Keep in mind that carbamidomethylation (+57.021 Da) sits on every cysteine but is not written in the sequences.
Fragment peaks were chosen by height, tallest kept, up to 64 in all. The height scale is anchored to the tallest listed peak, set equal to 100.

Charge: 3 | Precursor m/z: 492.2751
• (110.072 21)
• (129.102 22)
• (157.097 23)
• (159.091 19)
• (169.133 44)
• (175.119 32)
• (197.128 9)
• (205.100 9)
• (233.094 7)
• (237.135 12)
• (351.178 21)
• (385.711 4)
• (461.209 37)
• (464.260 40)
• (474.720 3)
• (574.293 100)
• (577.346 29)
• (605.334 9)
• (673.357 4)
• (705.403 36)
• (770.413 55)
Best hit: VHNILQPVLGNDR - almost certain, 99%
Mods: none
Calculated monoisotopic mass: 1473.8052 Da
Precursor error: -1.2 ppm
Share of listed intensity explained: 83%
From protein: Flagellar M-ring protein (fliF, Q88ET4)
Taxon: Pseudomonas putida
Measured neutral mass: 1473.803 Da
Order taken from the database: V1-H2, G10-D12
Annotated peaks:
110.072,immonium H
169.133,internal-PV-28
175.119,y1
197.128,internal-PV
237.135,b2
351.178,b3
385.711,y7^2
461.209,y4
464.260,b4
574.293,y5
577.346,b5
673.357,y6
705.403,b6
770.413,y7

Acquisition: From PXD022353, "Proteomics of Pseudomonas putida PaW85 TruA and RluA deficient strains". Taxon: Pseudomonas putida KT2440. Experimental condition: strain: PaW85 (KT2440 isogenic); material: whole cells; genotype: rluA deletion; medium: M9 glucose + casamino acids; time: mid-log phase. The proteins had been digested by trypsin. The data come from LTQ Orbitrap XL.